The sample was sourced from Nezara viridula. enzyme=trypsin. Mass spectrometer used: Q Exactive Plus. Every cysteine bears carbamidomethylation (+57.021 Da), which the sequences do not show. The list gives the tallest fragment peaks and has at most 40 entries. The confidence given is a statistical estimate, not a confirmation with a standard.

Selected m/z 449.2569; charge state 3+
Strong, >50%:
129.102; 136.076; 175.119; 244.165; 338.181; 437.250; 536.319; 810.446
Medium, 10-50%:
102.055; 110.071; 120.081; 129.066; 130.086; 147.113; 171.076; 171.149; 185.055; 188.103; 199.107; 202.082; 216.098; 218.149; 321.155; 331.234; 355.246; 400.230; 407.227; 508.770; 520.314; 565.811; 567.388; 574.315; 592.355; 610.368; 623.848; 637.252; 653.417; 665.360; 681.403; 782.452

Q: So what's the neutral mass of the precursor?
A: It is 1344.749 Da, since (m/z − 1.00728) × 3 gives that value.

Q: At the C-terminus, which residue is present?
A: That is arginine (R).

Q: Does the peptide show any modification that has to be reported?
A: No, nothing to report.

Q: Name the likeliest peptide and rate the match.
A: VVRPGTAEVVYR
Match confidence: confident, 99%

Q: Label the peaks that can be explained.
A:
  437.250 y3
  536.319 y4
  810.446 b8
  338.181 y2
  136.076 imm Y
  175.119 y1
  102.055 imm E
  665.360 y5
  681.403 b7
  574.315 y10 2+
  623.848 y11 2+
  171.149 a2
  610.368 b6
  592.355 b6-H2O
  321.155 y2-NH3
  782.452 a8
  355.246 b3

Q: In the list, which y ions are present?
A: y1, y2, y3, y4, y5, y10 and y11.

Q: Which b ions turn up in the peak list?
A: b3, b6, b7 and b8.

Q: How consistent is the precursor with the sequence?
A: Using the theoretical m/z of 449.2577, one obtains an error of -1.9 ppm.

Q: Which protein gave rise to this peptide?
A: RRM domain-containing protein (NEZAVI_LOCUS12971, A0A9P0MU65), residues 247 to 258.